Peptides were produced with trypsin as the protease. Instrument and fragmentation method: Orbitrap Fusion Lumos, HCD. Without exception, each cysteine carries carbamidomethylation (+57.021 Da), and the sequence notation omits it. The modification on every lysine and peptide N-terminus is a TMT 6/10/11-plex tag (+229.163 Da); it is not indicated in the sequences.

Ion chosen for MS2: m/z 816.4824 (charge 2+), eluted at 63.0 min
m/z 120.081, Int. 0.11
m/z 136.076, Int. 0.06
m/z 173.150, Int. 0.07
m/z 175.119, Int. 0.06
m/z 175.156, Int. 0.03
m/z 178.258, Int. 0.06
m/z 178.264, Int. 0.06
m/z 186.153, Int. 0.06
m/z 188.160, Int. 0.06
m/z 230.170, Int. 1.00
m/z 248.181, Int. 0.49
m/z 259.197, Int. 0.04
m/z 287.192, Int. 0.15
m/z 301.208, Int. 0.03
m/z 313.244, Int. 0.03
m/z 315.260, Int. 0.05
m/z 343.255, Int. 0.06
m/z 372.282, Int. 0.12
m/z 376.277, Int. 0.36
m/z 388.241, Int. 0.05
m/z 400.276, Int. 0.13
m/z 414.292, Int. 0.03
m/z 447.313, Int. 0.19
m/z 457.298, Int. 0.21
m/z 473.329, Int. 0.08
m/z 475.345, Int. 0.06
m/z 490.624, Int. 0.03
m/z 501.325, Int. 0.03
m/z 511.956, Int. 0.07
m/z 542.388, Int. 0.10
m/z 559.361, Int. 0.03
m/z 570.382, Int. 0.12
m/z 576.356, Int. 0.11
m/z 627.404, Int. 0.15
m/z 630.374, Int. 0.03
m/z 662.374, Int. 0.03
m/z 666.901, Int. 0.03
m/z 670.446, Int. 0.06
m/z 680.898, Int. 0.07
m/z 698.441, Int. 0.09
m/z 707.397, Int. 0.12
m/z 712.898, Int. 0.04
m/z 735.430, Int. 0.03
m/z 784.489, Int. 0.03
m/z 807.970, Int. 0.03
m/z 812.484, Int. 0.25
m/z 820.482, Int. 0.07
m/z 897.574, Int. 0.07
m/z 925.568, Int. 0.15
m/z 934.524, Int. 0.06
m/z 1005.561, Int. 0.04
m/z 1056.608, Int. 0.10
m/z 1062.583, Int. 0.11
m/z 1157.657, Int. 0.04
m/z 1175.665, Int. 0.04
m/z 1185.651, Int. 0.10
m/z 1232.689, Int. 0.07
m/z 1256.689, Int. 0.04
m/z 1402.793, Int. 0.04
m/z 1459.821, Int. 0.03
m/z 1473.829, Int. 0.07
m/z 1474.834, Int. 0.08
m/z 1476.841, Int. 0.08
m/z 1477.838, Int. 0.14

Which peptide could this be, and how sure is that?
GLGLGANLMEAK (confidence 0.99)

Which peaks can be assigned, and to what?
230.170: whole tag
259.197: a1
287.192: b1
372.282: a2
376.277: y1
400.276: b2
447.313: y2
457.298: b3
542.388: a4
570.382: b4
576.356: y3
627.404: b5
670.446: a6
698.441: b6
707.397: y4
784.489: a7
807.970: parent-NH3 2+
812.484: b7
820.482: y5
897.574: a8
925.568: b8
934.524: y6
1005.561: y7
1056.608: b9
1062.583: y8
1157.657: y9-H2O
1175.665: y9
1185.651: b10
1232.689: y10
1256.689: b11

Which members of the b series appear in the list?
b1, b2, b3, b4, b5, b6, b7, b8, b9, b10 and b11.

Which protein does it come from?
G-patch domain and KOW motifs-containing protein (Gpkow, G3HNC0), residues 202 to 213 (other genes whose proteins hold it: 1).